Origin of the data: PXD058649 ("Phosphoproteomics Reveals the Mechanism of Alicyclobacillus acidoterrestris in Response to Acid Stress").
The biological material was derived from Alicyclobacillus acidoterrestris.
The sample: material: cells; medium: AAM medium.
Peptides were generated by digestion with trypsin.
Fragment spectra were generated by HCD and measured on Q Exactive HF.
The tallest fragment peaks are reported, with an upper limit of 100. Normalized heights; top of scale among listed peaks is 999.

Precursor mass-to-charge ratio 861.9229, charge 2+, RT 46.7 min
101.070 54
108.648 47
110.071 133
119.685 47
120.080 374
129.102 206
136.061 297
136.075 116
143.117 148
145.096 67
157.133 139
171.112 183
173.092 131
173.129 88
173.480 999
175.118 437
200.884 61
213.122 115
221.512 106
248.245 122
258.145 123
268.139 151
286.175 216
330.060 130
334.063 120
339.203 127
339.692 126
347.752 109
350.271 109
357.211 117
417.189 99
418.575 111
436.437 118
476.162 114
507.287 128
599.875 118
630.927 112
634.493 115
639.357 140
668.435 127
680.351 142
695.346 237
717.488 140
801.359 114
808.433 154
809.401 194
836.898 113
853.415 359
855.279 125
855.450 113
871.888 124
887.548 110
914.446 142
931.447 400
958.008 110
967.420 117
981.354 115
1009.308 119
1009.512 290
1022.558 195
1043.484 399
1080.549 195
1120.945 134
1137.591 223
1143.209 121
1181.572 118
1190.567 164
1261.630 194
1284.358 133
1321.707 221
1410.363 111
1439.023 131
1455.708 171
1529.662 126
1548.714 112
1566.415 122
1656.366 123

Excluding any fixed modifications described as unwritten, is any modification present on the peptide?
Yes. To report: cyclisation to pyroglutamate on the N-terminus.

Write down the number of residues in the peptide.
The peptide has 14 residues.

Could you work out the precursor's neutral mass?
The calculation (m/z − 1.00728) × 2 returns 1721.831 Da.

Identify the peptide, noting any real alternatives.
* (pyro)-QRFNNASIEFVQMR	high

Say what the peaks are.
175.118: y1
1043.484: b9
120.080: F immonium
853.415: parent-17(2+)
1009.512: y8
1080.549: y9
809.401: y6
1455.708: y12
1190.567: b10
268.139: b2
680.351: y5
914.446: b8
801.359: b7
1548.714: b13
417.189: y3-17
101.070: Q immonium

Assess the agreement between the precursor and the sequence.
Expected m/z 861.9227; deviation +0.3 ppm.

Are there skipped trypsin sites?
missed=1; after R2.